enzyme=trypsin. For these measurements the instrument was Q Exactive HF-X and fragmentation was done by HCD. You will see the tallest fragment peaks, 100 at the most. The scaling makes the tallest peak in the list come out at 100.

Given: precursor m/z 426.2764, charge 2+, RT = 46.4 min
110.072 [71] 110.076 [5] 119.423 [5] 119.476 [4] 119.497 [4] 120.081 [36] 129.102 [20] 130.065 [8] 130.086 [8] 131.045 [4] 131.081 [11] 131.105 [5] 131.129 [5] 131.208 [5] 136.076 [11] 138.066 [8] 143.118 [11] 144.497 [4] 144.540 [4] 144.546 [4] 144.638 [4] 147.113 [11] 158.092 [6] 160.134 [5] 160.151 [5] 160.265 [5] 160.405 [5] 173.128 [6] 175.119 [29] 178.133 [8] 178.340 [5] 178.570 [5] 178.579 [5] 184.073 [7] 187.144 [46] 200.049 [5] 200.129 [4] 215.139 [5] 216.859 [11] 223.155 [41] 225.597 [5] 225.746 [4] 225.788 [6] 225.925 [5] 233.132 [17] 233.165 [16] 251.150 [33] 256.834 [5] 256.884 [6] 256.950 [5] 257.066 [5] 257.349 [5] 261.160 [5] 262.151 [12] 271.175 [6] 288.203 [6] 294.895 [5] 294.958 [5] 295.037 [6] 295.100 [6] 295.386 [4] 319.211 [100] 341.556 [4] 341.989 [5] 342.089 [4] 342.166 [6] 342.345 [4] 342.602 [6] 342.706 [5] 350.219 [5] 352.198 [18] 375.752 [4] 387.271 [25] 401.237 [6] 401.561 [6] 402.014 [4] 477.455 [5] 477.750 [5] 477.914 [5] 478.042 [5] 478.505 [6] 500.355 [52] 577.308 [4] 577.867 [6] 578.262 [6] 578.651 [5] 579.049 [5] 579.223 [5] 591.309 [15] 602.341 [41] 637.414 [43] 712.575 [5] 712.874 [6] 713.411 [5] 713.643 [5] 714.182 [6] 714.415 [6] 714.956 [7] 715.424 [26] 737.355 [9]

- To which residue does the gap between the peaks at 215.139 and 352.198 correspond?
  It works out to 137.059, which fits histidine (H) (residue mass 137.059).

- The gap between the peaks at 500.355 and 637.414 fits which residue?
  A gap of 137.059 fits histidine (H), residue mass 137.059.

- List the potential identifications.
  TLHVLLR - 95%

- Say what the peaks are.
  y5 2+	319.211
immonium H	110.072
y4	500.355
a2	187.144
y5	637.414
y1	175.119
b3	352.198
y2-NH3	271.175
y2	288.203
y1-NH3	158.092
b2	215.139
internal LHV	350.219
y6 2+	375.752

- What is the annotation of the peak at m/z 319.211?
  At m/z 319.211: y5 2+, corresponding to the last 5 residues (HVLLR), charge 2+.

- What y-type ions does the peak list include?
  y1, y2, y4, y5 and y6.